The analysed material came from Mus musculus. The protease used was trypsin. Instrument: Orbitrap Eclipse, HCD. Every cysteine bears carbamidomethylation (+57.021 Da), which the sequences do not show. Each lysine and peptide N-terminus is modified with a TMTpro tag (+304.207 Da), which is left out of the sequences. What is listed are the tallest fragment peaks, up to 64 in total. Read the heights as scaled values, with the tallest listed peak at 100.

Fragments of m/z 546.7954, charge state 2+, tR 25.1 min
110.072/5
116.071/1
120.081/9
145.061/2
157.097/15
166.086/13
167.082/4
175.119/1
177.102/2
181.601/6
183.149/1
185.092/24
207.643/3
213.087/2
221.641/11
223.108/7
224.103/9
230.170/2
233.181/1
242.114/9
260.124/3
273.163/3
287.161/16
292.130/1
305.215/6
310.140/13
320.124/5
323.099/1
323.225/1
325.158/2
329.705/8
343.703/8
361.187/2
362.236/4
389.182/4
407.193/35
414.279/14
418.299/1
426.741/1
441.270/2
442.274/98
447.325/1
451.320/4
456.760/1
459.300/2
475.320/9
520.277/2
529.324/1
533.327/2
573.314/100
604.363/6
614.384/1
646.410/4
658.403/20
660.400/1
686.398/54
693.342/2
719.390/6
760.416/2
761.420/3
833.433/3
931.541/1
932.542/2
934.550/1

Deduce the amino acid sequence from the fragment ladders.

With m/z 546.7954 and charge 2+, the precursor has a neutral mass of 1091.576 Da.

With water plus a proton (19.018) as the starting point, the y ladder from the C-terminus reads:
y1 166.086: +147.068 = F
y2 223.108: +57.022 = G
y3 310.140: +87.032 = S
y4 407.193: +97.053 = P
y5 520.277: +113.084 = L/I
Whole peptide (MH+) minus the last y ion: 572.31 = a gap that may be H + M, after taking off the terminal +304.21 (this step gives no order)

b-ion series, N-terminus onward, starting at 1.007 (a proton):
b1 442.274: +441.267 = H with the terminal +304.21
b2 573.314: +131.040 = M
b3 686.398: +113.084 = L/I

The matching peptide is HMLPSGF; 1091.576 Da is its calculated mass. The steps do not tell L from I, so the letters chosen there are not shown by the ladders.

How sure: firm
Ion assignments:
| m/z | ion |
|---|---|
| 166.09 | y_1 |
| 223.11 | y_2 |
| 310.14 | y_3 |
| 407.19 | y_4 |
| 520.28 | y_5 |
| 442.27 | b_1 |
| 573.31 | b_2 |
| 686.40 | b_3 |
| 292.13 | y_3-H2O |
| 389.18 | y_4-H2O |
| 426.74 | b_5-H2O++ |
| 414.28 | a_1 |
| 658.40 | a_3 |
| 145.06 | internal SG |
| 157.10 | internal PS-CO |
| 167.08 | internal PS-H2O |
| 185.09 | internal PS |
| 224.10 | internal PSG-H2O |
| 242.11 | internal PSG |
| 110.07 | immonium H |
| 120.08 | immonium F |
| 305.22 | whole tag |